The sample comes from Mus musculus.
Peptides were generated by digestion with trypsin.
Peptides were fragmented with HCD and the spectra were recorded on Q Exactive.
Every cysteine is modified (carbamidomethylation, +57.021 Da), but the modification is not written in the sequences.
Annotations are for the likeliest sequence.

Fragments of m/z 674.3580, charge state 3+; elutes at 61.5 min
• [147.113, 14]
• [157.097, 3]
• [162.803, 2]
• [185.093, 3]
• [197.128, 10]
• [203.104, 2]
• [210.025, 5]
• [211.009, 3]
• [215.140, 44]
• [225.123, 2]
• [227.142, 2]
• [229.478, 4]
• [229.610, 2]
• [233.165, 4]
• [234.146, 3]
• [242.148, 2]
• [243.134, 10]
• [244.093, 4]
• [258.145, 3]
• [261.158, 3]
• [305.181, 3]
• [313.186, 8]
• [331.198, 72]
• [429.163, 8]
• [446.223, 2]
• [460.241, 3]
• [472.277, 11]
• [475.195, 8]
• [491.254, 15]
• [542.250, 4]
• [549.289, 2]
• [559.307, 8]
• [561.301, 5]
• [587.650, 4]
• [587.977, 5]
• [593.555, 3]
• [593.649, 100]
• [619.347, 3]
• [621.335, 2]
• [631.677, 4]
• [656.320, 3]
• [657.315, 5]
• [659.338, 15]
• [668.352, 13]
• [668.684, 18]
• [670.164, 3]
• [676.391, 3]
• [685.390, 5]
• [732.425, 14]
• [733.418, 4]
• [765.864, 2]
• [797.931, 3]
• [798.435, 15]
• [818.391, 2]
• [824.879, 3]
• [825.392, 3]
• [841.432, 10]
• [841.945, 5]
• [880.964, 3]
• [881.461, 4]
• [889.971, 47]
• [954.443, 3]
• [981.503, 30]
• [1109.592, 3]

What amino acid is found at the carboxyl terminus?
Lysine, symbol K.

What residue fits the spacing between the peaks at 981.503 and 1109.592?
They sit 128.089 apart, and that matches lysine (K) (residue mass 128.095).

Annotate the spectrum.
147.113 = y1 | 215.140 = a2 | 225.123 = b2-H2O | 243.134 = b2 | 305.181 = y3 | 429.163 = int PSED | 491.254 = y9++ | 542.250 = int PSEDL | 561.301 = y15+++ | 593.649 = y16+++ | 619.347 = y11++ | 659.338 = y6 | 668.352 = prec-H2O+++ | 668.684 = prec-NH3+++ | 733.418 = y13++ | 797.931 = y14++ | 841.432 = y15++ | 880.964 = y16-H2O++ | 881.461 = y16-NH3++ | 889.971 = y16++ | 981.503 = y9 | 1109.592 = y10

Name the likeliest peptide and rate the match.
  ELPSEDLKKPPQPQEGTK: 99%